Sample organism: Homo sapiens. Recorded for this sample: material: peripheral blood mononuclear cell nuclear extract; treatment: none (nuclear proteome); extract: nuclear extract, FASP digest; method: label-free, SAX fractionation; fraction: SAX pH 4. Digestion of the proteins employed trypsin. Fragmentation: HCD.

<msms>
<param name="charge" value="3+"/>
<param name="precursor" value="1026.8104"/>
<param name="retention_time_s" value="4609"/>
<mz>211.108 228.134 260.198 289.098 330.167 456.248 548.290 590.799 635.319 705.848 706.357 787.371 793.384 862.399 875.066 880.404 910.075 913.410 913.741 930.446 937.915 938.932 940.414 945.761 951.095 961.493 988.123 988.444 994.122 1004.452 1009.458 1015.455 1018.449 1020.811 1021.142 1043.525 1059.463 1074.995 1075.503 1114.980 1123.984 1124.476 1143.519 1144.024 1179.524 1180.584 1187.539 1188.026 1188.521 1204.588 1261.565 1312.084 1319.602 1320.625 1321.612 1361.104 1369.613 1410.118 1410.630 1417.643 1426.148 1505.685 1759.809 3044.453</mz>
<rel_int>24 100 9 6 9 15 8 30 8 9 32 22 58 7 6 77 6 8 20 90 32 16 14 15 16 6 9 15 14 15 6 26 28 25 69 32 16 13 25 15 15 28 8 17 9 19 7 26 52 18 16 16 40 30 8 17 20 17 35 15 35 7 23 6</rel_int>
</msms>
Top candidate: VQIDTFKENEN[Deamidated]GEYTEHLHSASC[Carbamidomethyl]QIK (firm, 99%)
Mods: deamidation on N11 and carbamidomethylation on C23
Elemental formula: C131H200N36O48S
Calculated mass: 3077.4036 Da
Error: +1.9 ppm
Organism: Homo sapiens
Measured neutral mass: 3077.409 Da
Stretches of unproven order: V1-Q2, N9-E10, G12-E13, T15-E16, C23-Q24, I25-K26
Annotated peaks:
b2	228.134
y8	930.446
y15^2	880.404
prec-17^3	1021.142
y7	793.384
y20^2+i	1188.521
b11	1319.602
y24^2	1426.148
b24^2+i	1410.630
y16^2	937.915
y9	1043.525
y6	706.357
y10^2	590.799
y19^2+i	1124.476
b17^2	1018.449
y20^2	1188.026
b18^2+i	1075.503
prec-18^3	1020.811
b2-17	211.108
y15	1759.809
y13^2	787.371
y23^2	1369.613
y10	1180.584
b10	1204.588
b24^2	1410.118
y23-17^2	1361.104
b19^2+i	1144.024
y18^2	1059.463
y24^3	951.095
y22^2	1312.084
y21^2	1261.565
y19^2	1123.984
y24-17^2	1417.643
b4	456.248
y19-18^2	1114.980
b18^2	1074.995
y20-17^2	1179.524
internal IDT	330.167
y12^2	705.848
y2	260.198
y8-17	913.410
b19^2	1143.519
y5	635.319
y4	548.290
b13	1505.685
b10-17	1187.539
b8	961.493
internal C[Carbamidomethyl]Q	289.098
b17-18^2	1009.458